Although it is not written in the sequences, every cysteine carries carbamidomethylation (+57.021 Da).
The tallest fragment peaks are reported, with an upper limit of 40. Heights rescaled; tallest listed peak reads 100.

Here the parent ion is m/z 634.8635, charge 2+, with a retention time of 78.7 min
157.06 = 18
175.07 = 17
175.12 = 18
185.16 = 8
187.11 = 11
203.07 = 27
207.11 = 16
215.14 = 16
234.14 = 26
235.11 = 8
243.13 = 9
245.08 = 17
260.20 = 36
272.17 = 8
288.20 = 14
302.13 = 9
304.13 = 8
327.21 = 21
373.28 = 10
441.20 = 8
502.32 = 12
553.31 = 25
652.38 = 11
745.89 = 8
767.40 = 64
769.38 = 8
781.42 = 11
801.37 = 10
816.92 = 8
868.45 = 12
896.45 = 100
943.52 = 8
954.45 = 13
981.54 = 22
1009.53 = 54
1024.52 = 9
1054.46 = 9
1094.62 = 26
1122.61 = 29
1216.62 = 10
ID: RAVPEVDELLK - high, 99%
Modifications: none | Molecular formula: C56H97N15O18 | Bond coverage: 7 of 10 | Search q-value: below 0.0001 | Protein's organism: Ruegeria pomeroyi | Order not shown by the fragments: R1-V3, P4-E5
Peaks accounted for:
157.06 = 18 "?"
175.07 = 17 "?"
175.12 = 18 "?"
185.16 = 8 "?"
187.11 = 11 "?"
203.07 = 27 "?"
207.11 = 16 "?"
215.14 = 16 "internal EL-CO"
234.14 = 26 "?"
235.11 = 8 "?"
243.13 = 9 "internal EL"
245.08 = 17 "internal DE"
260.20 = 36 "y2"
272.17 = 8 "?"
288.20 = 14 "?"
302.13 = 9 "?"
304.13 = 8 "?"
327.21 = 21 "b3"
373.28 = 10 "y3"
441.20 = 8 "internal PEVD"
502.32 = 12 "y4"
553.31 = 25 "b5"
652.38 = 11 "b6"
745.89 = 8 "?"
767.40 = 64 "b7"
769.38 = 8 "?"
781.42 = 11 "?"
801.37 = 10 "?"
816.92 = 8 "?"
868.45 = 12 "a8"
896.45 = 100 "b8"
943.52 = 8 "?"
954.45 = 13 "?"
981.54 = 22 "a9"
1009.53 = 54 "b9"
1024.52 = 9 "?"
1054.46 = 9 "?"
1094.62 = 26 "a10"
1122.61 = 29 "b10"
1216.62 = 10 "?"

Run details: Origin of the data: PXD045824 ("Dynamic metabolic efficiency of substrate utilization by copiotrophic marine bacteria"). Species in the dataset: Alteromonas macleodii and Ruegeria pomeroyi DSS-3. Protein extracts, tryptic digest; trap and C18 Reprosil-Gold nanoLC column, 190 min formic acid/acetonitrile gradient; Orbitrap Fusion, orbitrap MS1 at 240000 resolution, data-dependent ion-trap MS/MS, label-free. Proteins were cut into peptides with trypsin. MS used: Orbitrap Fusion.